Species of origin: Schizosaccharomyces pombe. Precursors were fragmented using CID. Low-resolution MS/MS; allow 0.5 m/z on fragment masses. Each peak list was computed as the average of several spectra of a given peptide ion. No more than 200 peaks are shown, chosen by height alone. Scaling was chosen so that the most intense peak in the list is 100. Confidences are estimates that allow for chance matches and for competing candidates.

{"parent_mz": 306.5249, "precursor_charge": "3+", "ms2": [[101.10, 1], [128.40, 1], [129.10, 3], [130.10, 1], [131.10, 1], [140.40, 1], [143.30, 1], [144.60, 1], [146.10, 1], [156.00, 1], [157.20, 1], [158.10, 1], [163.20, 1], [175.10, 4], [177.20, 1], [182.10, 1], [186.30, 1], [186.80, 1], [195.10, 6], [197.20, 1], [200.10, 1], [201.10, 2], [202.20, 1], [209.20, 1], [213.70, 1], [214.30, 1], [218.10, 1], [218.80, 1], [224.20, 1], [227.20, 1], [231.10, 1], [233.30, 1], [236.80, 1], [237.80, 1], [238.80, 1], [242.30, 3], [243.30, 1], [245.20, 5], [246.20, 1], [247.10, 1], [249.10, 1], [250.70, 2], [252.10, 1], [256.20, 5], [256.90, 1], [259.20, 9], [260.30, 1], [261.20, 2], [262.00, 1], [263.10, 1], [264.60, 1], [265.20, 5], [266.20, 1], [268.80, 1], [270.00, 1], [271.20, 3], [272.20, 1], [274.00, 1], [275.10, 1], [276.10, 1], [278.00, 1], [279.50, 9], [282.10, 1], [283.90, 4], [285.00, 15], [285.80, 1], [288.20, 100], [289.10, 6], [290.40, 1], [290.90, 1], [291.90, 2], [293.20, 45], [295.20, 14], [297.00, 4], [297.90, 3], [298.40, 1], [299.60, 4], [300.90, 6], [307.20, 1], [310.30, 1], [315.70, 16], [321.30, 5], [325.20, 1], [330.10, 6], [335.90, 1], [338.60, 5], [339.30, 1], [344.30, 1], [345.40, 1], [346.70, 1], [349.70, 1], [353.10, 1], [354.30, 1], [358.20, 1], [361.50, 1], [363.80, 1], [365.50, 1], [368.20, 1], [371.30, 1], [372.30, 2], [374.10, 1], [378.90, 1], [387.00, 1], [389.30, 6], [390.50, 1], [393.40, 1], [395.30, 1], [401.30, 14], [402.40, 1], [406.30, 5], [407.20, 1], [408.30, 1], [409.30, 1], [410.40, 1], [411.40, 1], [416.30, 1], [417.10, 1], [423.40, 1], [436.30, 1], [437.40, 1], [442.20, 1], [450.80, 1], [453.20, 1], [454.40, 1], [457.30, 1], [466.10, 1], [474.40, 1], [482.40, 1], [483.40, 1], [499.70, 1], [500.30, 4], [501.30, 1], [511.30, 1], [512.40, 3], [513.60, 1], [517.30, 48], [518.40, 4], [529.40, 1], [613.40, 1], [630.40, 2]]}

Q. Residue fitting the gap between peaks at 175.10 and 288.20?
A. Observed 113.10, residue mass 113.08, matched to leucine or isoleucine (L/I).

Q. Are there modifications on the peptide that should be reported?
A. Yes, this peptide carries oxidation on M3.

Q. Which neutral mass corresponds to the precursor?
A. The m/z less the proton mass (1.00728), all multiplied by 3, is 916.553 Da.

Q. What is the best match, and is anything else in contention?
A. KIM[+15.9949]QLLR (99%)

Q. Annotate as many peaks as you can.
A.
y1: 175.10
b3^2: 195.10
b2: 242.30
b4^2: 259.20
y4^2: 265.20
y2-NH3: 271.20
y2: 288.20
b5^2: 315.70
b3: 389.30
y3: 401.30
y3 13C: 402.40
b4-NH3: 500.30
b4-NH3 13C: 501.30
b4: 517.30
b4 13C: 518.40

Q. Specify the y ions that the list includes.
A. y1, y2, y3 and y4.